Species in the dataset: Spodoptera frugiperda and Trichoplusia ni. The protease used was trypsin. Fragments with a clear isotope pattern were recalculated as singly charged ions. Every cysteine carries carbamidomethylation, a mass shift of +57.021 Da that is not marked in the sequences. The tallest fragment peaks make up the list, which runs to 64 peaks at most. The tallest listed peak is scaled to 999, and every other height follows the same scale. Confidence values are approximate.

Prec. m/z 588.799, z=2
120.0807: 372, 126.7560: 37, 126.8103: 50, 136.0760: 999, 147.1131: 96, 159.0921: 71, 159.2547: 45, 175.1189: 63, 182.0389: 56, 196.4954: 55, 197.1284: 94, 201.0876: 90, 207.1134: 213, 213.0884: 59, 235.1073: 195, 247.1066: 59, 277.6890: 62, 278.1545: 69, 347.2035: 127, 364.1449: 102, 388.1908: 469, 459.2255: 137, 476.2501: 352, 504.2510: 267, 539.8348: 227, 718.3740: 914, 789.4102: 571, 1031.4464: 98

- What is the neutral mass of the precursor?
  It is 1175.583 Da, since (m/z − 1.00728) × 2 gives that value.

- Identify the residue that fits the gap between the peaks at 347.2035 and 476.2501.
  A residue mass of 129.0426, that of glutamate (E), matches the observed gap of 129.0466.

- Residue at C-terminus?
  Arginine, i.e. R.

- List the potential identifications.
  (-17.03)-QIYAELEATR
How sure: almost certain
Next best: none found

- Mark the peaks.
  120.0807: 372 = unassigned, 126.7560: 37 = unassigned, 126.8103: 50 = unassigned, 136.0760: 999 = imm Y, 147.1131: 96 = unassigned, 159.0921: 71 = unassigned, 159.2547: 45 = unassigned, 175.1189: 63 = y1, 182.0389: 56 = unassigned, 196.4954: 55 = unassigned, 197.1284: 94 = a2, 201.0876: 90 = int. AE, 207.1134: 213 = b2-H2O, 213.0884: 59 = unassigned, 235.1073: 195 = int. YA, 247.1066: 59 = unassigned, 277.6890: 62 = unassigned, 278.1545: 69 = unassigned, 347.2035: 127 = y3, 364.1449: 102 = unassigned, 388.1908: 469 = b3, 459.2255: 137 = b4, 476.2501: 352 = y4, 504.2510: 267 = unassigned, 539.8348: 227 = unassigned, 718.3740: 914 = y6, 789.4102: 571 = y7, 1031.4464: 98 = unassigned

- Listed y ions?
  y1, y3, y4, y6 and y7.